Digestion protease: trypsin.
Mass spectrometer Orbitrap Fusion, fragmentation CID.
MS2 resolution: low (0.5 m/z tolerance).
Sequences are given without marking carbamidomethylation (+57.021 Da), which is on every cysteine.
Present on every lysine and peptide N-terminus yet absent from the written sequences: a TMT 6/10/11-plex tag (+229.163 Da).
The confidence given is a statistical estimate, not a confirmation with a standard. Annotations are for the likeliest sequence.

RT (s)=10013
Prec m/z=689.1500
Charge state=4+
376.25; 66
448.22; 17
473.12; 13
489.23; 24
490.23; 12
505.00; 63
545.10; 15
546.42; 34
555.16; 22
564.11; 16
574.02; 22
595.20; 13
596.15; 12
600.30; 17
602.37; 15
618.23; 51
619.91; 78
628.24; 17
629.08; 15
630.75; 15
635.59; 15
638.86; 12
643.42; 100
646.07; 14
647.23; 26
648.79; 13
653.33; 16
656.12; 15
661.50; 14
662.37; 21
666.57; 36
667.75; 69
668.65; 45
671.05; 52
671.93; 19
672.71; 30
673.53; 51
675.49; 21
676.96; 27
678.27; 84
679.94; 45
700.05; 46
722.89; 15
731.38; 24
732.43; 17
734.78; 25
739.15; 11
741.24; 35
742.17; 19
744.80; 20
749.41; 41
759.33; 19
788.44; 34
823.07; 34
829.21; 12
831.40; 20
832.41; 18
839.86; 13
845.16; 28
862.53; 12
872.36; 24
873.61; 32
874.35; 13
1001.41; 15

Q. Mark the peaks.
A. 376.25 [y1] | 546.42 [y3] | 643.42 [y9²⁺] | 700.05 [y10²⁺] | 749.41 [y11²⁺] | 823.07 [y12²⁺] | 873.61 [y13²⁺] | 678.27 [b11²⁺] | 619.91 [b10-H2O²⁺]

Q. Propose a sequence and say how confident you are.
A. ANNPGIVLTFVLPTEQFHLGK (99%)

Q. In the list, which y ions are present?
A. y1, y3, y9, y10, y11, y12 and y13.

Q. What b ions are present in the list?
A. b11.

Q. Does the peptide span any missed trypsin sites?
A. Zero.

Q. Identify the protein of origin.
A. Probable ATP-dependent RNA helicase DDX56 (DDX56, Q9NY93), residues 379 to 399.